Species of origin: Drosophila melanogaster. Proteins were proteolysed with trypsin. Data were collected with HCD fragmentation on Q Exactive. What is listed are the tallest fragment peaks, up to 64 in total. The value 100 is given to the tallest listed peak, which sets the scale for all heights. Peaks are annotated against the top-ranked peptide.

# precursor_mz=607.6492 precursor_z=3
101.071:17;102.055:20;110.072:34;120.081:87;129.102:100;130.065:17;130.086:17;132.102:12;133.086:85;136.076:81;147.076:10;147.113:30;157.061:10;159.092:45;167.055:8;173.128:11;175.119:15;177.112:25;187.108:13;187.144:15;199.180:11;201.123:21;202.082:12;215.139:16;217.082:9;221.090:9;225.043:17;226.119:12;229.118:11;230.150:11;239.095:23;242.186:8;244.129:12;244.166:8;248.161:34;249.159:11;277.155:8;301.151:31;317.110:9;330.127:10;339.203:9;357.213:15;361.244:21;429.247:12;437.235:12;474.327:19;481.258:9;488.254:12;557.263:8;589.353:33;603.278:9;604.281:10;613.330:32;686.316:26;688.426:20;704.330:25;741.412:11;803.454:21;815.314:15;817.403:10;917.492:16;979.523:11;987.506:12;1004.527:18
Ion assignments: 147.113 (y1 +K) | 248.161 (y2 +T) | 361.244 (y3 +L) | 474.327 (y4 +L) | 589.353 (y5 +D) | 688.426 (y6 +V) | 803.454 (y7 +D) | 917.492 (y8 +N) | 1004.527 (y9 +S) | 244.129 (b2 +DK) | 357.213 (b3 +L) | 488.254 (b4 +M) | 603.278 (b5 +D) | 704.330 (b6 +T) | 817.403 (b7 +L) | 129.102 (y1-H2O) | 130.086 (y1-NH3) | 230.150 (y2-H2O) | 987.506 (y9-NH3) | 226.119 (b2-H2O) | 339.203 (b3-H2O) | 686.316 (b6-H2O) | 317.110 (int. SND) | 330.127 (int. DVD)
Potential peptides: {"DKLMDTLSNDVDLLTK": 0.99}
Modified residues: none
Error: +1.1 ppm
Share of listed intensity explained: 38%
Bonds covered: 14 of 15
Protein: Phosphatidylinositol 5-phosphate 4-kinase, isoform A (PIP4K, Q8SXX1)
Taxon: Drosophila melanogaster